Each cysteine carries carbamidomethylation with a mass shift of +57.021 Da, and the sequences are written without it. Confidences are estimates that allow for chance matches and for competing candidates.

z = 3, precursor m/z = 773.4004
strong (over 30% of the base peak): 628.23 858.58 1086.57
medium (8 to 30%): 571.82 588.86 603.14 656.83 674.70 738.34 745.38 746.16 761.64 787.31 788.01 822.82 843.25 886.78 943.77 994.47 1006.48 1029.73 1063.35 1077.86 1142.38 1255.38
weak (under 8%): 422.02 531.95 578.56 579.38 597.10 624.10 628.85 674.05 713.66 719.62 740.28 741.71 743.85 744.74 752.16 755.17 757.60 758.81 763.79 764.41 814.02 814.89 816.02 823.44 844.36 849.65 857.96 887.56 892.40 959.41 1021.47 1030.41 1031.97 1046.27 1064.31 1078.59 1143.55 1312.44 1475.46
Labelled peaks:
* 603.14 = y6
* 745.38 = y8 +AA
* 892.40 = y9 +M[Oxidation]
* 1006.48 = y10 +N
* 1063.35 = y11 +G
* 588.86 = y12^2 +I
* 624.10 = y13^2 +A
* 1475.46 = y15 +PM
* 738.34 = y15^2
* 788.01 = y16^2 +V
* 1031.97 = y20^2
* 597.10 = b5
* 843.25 = b7 +FV
* 1142.38 = b10 +PMA
* 571.82 = b10^2
* 1255.38 = b11 +I
* 628.23 = b11^2
* 1312.44 = b12 +G
* 656.83 = b12^2
* 713.66 = b13^2 +N
* 787.31 = b14^2 +M[Oxidation]
* 822.82 = b15^2 +A
* 858.58 = b16^2 +A
* 886.78 = b17^2 +G
* 943.77 = b18^2 +N
* 994.47 = b19^2 +T
* 1029.73 = b20^2 +A
* 1086.57 = b21^2 +I
* 1077.86 = b21-NH3^2 or b21-H2O^2
* 844.36 = b7 13C
* 1064.31 = y11 13C
* 1143.55 = b10 13C
ID: RVPPM[Oxidation]FVPMAIGNM[Oxidation]AAGNTAIK - high
PTMs: oxidation on M5 and oxidation on M14 | Formula: C101H168N28O28S3 | Mass error: +2.1 ppm | Protein match: 3-oxoacyl-[acyl-carrier-protein] synthase 2 (C8U37_10974, A0A2T5IKG9) | Protein's organism: Trichococcus patagoniensis

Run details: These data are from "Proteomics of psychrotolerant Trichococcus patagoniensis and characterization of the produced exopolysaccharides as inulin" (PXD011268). The sample was prepared from Trichococcus patagoniensis. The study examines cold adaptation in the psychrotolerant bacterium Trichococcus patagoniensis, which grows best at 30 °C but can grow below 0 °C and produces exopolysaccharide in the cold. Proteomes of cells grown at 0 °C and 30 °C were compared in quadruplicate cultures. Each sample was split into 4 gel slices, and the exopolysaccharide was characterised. Sample details: strain: DSM 18806T; material: cells; treatment: growth at 30 °C; extract: French press lysate, in-gel tryptic digest; fraction: gel slice b. Digestion protease: trypsin. Mass spectrometer: LTQ Orbitrap. Fragmentation method: CID. MS2 resolution: low (0.5 m/z tolerance).